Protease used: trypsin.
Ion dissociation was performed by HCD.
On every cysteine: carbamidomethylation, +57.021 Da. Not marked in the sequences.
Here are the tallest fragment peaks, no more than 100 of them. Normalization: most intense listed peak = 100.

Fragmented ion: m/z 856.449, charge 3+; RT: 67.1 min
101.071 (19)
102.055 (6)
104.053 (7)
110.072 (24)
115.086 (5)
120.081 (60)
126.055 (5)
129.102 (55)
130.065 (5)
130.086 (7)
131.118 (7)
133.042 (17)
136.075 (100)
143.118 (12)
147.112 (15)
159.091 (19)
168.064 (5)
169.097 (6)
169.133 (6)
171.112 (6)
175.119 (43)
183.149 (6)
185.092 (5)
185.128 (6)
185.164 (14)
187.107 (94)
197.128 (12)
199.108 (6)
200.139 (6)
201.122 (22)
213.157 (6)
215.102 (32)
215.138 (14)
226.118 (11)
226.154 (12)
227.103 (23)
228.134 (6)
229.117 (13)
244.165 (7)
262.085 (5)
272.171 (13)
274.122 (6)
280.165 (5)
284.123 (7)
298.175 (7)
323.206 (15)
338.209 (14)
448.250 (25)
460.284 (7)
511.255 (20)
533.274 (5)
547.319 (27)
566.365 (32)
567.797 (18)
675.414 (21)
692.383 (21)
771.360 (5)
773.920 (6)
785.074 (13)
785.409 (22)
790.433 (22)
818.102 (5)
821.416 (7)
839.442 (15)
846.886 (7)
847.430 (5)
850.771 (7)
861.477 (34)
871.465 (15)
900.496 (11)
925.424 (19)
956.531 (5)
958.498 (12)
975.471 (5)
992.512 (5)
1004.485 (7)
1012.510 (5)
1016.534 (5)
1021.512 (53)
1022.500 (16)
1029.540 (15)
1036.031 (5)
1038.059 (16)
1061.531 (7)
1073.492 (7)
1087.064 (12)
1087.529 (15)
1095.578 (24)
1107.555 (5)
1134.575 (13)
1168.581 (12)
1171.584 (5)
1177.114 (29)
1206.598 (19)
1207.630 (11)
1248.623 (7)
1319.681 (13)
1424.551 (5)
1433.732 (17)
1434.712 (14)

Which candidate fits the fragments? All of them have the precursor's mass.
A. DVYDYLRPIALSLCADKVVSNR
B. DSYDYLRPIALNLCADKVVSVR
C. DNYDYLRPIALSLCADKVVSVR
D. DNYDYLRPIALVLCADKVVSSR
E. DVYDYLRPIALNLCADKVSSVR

It is E, DVYDYLRPIALNLCADKVSSVR.

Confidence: 0.99
Peaks accounted for: 133.042 imm. C(cam) | 136.075 imm. Y | 175.119 y1 | 185.128 IA internal | 187.107 a2 | 200.139 LN-CO internal | 215.102 b2 | 228.134 LN internal | 274.122 LC internal | 338.209 y6 2+ | 448.250 y4 | 511.255 y9 2+ | 547.319 y5 | 567.797 y10 2+ | 675.414 y6 | 773.920 b13 2+ | 785.074 y20 3+ | 785.409 y20 3+ isotope | 790.433 y7 | 818.102 y21 3+ | 850.771 prec-NH3 3+ | 861.477 y8 | 925.424 b7 | 956.531 y17 2+ | 1004.485 b8-H2O | 1021.512 y9 | 1022.500 b8 | 1029.540 y18-NH3 2+ | 1038.059 y18 2+ | 1087.064 y19-NH3 2+ | 1095.578 y19 2+ | 1134.575 y10 | 1168.581 y20-NH3 2+ | 1177.114 y20 2+ | 1206.598 b10 | 1248.623 y11 | 1319.681 b11 | 1433.732 b12